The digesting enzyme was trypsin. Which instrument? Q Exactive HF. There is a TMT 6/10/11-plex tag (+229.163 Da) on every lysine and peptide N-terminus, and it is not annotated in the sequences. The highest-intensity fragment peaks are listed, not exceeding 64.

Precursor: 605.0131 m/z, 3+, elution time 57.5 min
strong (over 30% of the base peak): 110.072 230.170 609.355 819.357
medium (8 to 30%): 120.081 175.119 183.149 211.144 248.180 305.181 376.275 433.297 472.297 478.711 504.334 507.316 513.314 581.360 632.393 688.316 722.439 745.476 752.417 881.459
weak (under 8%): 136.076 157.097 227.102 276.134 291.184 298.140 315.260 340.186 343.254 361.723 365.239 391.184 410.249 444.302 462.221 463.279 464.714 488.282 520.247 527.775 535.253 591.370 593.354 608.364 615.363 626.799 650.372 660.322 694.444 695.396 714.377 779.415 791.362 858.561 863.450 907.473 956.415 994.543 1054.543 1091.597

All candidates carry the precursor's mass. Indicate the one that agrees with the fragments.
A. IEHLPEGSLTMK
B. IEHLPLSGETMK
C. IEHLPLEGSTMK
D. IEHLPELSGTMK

Candidate C. Matched b and y ion counts: 12 for A, 13 for B, 15 for C and 13 for D.

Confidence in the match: 99%
Assigned peaks:
Imm-H 110.07
b3 609.36
cleaved tag 230.17
b2 472.30
internal LP-CO 183.15
y1 376.28
y5 752.42
b3++ 305.18
b4 722.44
internal LP 211.14
y6 881.46
y2 507.32
a3 581.36
y3 608.36
b1 343.25
a4 694.44
internal PLE 340.19
y4 695.40
y7 994.54
b4++ 361.72
a2 444.30
a1 315.26
y8 1091.60
y6-H2O 863.45
b5++ 410.25